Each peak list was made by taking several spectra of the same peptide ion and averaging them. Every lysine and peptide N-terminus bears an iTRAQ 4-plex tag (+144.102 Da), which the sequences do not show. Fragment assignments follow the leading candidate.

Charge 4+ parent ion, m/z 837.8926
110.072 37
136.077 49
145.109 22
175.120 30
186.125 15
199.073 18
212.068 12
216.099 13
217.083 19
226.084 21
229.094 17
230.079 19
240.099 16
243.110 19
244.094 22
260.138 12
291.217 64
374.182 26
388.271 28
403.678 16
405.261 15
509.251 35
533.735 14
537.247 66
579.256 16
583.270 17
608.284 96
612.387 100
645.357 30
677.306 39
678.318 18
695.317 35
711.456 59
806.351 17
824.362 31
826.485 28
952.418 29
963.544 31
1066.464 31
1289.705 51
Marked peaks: y1 +R (175.120), y5 (612.387), y6 +V (711.456), y7 +D (826.485), y8 +H (963.544), y11 +PTQ (1289.705), y11^2+ (645.357), b1 +D (260.138), b2 +N (374.182), b3 +Y (537.247), b4 +A (608.284), b5 +S (695.317), b6 +E (824.362), b7 +Q (952.418), b8 +N (1066.464), b5-18 (677.306), b6-18 (806.351), a3 (509.251), int(SE-18) (199.073), int(QS) (216.099), int(SE) (217.083), int(DN) (230.079), int(QN) (243.110), int(DQ) (244.094), int(PTQHD) (579.256), int(PTQHDV) (678.318), immonium H (110.072), immonium Y (136.077), tag ion (145.109)
Best match: DNYASEQNVADQSTDNYPTQHDVPVQLR (prob. 99%)
Modifications: only the fixed ones

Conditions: Organism: Plasmodium falciparum. Tandem mass spectra were obtained by HCD.